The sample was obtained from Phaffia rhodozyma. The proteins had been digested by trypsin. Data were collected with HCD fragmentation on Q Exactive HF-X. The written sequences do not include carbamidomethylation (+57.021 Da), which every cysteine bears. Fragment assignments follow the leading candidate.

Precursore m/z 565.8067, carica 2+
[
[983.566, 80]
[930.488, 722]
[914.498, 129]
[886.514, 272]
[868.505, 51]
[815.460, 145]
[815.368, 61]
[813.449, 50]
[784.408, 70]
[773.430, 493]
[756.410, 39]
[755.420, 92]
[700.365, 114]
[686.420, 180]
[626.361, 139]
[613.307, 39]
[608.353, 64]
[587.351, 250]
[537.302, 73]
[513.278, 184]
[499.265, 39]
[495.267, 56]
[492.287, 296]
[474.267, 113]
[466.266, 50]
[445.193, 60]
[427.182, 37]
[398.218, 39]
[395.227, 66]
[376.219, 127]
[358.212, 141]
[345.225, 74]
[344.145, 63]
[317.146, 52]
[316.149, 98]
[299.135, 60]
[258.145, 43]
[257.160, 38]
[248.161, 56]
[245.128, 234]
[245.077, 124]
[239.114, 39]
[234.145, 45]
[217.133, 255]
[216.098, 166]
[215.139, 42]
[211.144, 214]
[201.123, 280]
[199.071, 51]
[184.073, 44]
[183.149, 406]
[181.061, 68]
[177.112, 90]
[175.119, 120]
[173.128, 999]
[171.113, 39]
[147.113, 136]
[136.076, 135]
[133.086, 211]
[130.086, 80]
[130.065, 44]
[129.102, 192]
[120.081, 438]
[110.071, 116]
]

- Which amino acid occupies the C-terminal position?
  Arginine, i.e. R.

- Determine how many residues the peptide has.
  Its length is 10 residues.

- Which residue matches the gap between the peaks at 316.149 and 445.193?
  The step is 129.044; glutamate (E) has residue mass 129.043 and matches it.

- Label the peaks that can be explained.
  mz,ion
175.119,y1 +R
345.225,y3 +AV
474.267,y4 +E
587.351,y5 +I
686.420,y6 +V
815.460,y7 +E
930.488,y8 +D
201.123,b2 +TV
316.149,b3 +D
445.193,b4 +E
257.160,y2-NH3
427.182,b4-H2O
173.128,a2
344.145,internal VDE

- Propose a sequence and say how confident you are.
  TVDEVIEAVR - secure
Another precursor seems to contribute: SQTLYAAFTK [z=2] - y1 147.113, b2 216.098, y2 248.161, b3 317.146, y3 395.227, y4 466.266, y5 537.302, y6 700.365, y7 813.449, y8 914.498